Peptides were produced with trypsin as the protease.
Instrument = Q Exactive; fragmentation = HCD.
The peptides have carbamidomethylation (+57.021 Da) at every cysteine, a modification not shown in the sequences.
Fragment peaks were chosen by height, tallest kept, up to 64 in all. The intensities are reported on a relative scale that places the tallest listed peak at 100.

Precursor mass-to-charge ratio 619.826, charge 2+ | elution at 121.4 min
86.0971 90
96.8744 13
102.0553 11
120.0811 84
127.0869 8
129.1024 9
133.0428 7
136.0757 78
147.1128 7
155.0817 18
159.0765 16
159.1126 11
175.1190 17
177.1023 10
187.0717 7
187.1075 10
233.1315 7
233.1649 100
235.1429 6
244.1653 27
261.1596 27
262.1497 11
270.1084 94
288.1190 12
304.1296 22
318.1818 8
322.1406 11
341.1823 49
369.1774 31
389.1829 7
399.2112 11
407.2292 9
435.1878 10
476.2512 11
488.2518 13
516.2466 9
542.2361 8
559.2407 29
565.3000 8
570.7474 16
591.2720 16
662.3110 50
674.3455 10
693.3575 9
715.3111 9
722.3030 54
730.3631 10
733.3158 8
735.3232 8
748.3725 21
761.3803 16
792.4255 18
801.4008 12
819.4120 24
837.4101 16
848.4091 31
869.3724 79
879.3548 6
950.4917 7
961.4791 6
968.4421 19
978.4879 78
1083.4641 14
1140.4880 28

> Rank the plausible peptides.
FLGEVQSAYPK
ID confidence: 0.99

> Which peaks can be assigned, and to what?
{"86.0971": "immonium L/I", "102.0553": "immonium E", "120.0811": "immonium F", "129.1024": "y1-H2O", "136.0757": "immonium Y", "147.1128": "y1", "233.1649": "a2", "244.1653": "y2", "261.1596": "b2", "304.1296": "int. SAY-H2O", "318.1818": "b3", "322.1406": "int. SAY", "407.2292": "y3", "565.3000": "y5", "674.3455": "b6", "693.3575": "y6", "761.3803": "b7", "792.4255": "y7", "978.4879": "y9"}

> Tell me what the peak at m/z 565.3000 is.
m/z 565.3000 is identified as y5, representing the last 5 residues (SAYPK), charge 1+.